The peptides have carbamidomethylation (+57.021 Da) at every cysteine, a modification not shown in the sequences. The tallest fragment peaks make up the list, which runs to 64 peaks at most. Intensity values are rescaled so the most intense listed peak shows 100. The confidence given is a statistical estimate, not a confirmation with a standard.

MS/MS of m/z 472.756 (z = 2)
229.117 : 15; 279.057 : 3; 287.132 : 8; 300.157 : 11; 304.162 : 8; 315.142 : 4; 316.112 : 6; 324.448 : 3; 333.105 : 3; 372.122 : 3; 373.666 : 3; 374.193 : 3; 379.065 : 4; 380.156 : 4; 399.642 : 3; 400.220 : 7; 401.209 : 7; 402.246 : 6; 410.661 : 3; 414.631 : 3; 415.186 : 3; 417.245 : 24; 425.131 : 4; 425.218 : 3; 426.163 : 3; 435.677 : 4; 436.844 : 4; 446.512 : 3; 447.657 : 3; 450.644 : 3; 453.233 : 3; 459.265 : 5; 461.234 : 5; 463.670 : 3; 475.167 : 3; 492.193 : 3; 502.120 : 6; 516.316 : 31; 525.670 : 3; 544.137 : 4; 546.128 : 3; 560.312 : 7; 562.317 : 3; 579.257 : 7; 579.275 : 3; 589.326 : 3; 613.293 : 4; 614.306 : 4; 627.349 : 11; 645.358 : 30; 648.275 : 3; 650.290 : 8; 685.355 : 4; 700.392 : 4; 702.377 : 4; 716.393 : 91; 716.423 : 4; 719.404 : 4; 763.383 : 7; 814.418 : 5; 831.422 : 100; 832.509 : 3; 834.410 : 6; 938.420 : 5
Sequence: IDAEVIER (confidence 50%); alternatively LDAEVIER (confidence 50%)
Neutral mass: 943.497 Da
Assigned peaks, taking the likeliest candidate:
304.162 y2
417.245 y3
516.316 y4
645.358 y5
716.393 y6
831.422 y7
229.117 b2
300.157 b3
287.132 y2-NH3
400.220 y3-NH3
627.349 y5-H2O
316.112 DAE internal
415.186 DAEV internal

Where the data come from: The sample was obtained from Caulobacter vibrioides NA1000. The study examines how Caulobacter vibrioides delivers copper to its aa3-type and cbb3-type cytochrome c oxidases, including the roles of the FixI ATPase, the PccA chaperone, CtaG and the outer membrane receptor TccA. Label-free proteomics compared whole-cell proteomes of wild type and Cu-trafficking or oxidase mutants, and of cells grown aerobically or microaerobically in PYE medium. enzyme=trypsin. What were the spectra measured on? timsTOF Pro.